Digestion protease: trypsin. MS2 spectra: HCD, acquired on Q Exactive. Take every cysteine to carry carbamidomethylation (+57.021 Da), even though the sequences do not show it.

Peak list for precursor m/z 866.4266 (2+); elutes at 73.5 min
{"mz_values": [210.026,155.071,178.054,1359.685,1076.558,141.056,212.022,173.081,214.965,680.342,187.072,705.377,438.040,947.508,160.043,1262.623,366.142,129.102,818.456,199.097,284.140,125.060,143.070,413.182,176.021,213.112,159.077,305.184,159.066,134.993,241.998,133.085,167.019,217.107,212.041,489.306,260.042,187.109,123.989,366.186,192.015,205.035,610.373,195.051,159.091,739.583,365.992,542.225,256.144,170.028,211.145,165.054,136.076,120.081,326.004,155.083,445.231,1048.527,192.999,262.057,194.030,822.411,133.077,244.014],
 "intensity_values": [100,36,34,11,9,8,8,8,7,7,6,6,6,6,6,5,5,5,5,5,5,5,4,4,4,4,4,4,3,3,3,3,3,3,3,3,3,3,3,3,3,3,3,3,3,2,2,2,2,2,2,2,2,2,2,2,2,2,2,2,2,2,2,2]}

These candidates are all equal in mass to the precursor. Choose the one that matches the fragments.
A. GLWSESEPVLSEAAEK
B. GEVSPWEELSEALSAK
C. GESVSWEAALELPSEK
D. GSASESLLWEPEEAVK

Which one? B, GEVSPWEELSEALSAK.

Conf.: high
Fragment matches: 129.102 [y1-H2O], 159.077 [a2], 159.091 [Imm-W], 187.072 [b2], 305.184 [y3], 489.306 [y5], 680.342 [y12^2], 705.377 [y7], 818.456 [y8], 947.508 [y9], 1076.558 [y10], 1262.623 [y11], 1359.685 [y12]